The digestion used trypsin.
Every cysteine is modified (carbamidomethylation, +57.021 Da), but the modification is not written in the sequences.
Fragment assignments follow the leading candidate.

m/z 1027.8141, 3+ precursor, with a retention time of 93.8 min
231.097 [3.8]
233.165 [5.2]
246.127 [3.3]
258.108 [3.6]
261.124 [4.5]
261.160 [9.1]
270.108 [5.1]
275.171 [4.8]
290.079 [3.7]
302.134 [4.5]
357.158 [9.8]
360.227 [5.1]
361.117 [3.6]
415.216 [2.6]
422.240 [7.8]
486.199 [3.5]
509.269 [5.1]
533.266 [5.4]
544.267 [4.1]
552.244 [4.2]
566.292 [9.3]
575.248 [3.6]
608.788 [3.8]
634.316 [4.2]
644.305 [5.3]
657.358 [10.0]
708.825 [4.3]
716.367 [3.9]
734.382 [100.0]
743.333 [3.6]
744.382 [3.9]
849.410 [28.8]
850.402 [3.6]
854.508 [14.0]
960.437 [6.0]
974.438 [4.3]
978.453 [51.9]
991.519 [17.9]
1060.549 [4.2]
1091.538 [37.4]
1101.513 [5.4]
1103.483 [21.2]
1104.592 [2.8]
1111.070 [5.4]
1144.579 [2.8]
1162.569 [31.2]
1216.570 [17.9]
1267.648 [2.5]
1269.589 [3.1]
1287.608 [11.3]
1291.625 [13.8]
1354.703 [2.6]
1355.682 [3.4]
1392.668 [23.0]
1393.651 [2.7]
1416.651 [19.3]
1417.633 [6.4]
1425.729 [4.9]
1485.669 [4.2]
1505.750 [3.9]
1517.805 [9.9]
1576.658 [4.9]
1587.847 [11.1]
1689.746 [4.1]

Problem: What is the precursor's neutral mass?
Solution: The neutral mass is 3080.420 Da, from (m/z − 1.00728) × 3.

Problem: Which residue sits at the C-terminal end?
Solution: K, lysine.

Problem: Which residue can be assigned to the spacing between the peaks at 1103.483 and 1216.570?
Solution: The observed gap, 113.087, agrees with the residue mass of leucine or isoleucine (L/I), 113.084.

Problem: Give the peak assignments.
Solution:
  275.171 y3 +GAK
  422.240 y4 +F
  509.269 y5 +S
  566.292 y6 +G
  734.382 y8 +PA
  849.410 y9 +D
  978.453 y10 +E
  1091.538 y11 +I
  1162.569 y12 +A
  1291.625 y13 +E
  1392.668 y14 +T
  1505.750 y15 +I
  1269.589 y24++
  258.108 b3 +DAA
  544.267 b6 +TGK
  657.358 b7 +I
  744.382 b8 +S
  974.438 b10 +DD
  1103.483 b11 +E
  552.244 b11++
  1216.570 b12 +L
  608.788 b12++
  1287.608 b13 +A
  644.305 b13++
  1416.651 b14 +E
  708.825 b14++
  1576.658 b15 +C
  1689.746 b16 +I
  960.437 b18++ +TE
  716.367 y8-H2O
  1144.579 y12-H2O
  231.097 internal TE
  290.079 internal EC
  302.134 internal TEA
  361.117 internal AEC
  415.216 internal ITEA

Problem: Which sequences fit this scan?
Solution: DAATGKISDDELAECITEAIEDPAGSFGAK
Chance of being right: 99%
Apparently also in the isolation window: DSANQLASYLPFLTPSSSR (2+), giving y5 533.266, y6 634.316, y9 991.519, y12 1354.703, y13 1425.729